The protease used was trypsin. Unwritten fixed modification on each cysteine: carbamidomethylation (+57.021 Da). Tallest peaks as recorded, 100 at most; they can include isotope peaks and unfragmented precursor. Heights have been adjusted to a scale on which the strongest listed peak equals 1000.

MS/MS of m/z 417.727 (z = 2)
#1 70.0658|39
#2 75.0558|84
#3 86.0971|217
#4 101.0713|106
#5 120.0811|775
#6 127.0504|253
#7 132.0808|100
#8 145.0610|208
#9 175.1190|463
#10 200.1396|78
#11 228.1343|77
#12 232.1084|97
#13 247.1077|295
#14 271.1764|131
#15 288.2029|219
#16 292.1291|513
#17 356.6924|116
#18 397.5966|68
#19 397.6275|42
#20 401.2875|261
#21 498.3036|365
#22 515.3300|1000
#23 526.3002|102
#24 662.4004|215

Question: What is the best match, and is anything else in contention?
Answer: {"DGFGGLIR": 0.99}

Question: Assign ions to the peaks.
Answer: y1 (175.12) | y2 (288.20) | y3 (401.29) | y5 (515.33) | y6 (662.40) | y2-NH3 (271.18) | y5-NH3 (498.30) | a2 (145.06) | a3 (292.13) | internal GGL (228.13) | L/I immonium (86.10) | F immonium (120.08)

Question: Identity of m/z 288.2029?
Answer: The ion observed at m/z 288.2029 is y2. It represents the last 2 residues (IR), charge 1+.

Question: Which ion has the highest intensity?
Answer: m/z: 515.3300 | Ion: y5 | Description: the last 5 residues (GGLIR), charge 1+

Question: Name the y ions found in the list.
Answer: y1, y2, y3, y5 and y6.

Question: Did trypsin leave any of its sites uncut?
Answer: No, none.